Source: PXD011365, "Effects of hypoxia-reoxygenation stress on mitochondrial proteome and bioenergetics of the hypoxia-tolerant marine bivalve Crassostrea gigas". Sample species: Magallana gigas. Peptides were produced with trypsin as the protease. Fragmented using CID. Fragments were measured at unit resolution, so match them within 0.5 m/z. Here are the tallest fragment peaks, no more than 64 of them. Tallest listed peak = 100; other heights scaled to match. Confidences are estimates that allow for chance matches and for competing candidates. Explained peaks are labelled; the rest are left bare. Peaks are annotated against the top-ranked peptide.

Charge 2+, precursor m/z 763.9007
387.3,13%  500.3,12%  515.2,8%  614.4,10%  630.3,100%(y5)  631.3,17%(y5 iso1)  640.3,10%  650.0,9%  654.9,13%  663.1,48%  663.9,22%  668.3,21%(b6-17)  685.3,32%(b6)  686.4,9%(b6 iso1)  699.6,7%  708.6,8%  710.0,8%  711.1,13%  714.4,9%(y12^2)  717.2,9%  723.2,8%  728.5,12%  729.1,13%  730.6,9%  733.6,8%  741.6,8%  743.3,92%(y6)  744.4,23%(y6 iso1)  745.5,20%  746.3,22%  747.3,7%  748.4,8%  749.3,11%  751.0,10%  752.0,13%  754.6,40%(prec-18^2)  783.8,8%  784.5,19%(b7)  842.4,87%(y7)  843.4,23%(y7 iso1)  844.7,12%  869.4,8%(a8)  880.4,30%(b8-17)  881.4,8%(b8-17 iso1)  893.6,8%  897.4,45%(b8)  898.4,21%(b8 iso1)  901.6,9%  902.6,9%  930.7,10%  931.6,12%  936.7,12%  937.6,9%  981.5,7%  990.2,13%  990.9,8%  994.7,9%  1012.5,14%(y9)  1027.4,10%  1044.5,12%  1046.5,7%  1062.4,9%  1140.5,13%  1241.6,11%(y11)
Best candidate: VWNDGIVLPQETR
Estimated probability: 99%
Close rivals: nothing close
Mods: none
Precursor mass error: -1.3 ppm
Explained intensity: 54%
Bonds covered: 6 of 12
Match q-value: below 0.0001
Precursor neutral mass: 1525.787 Da
Order not shown by the fragments: N3-D4, G5-I6, P9-R13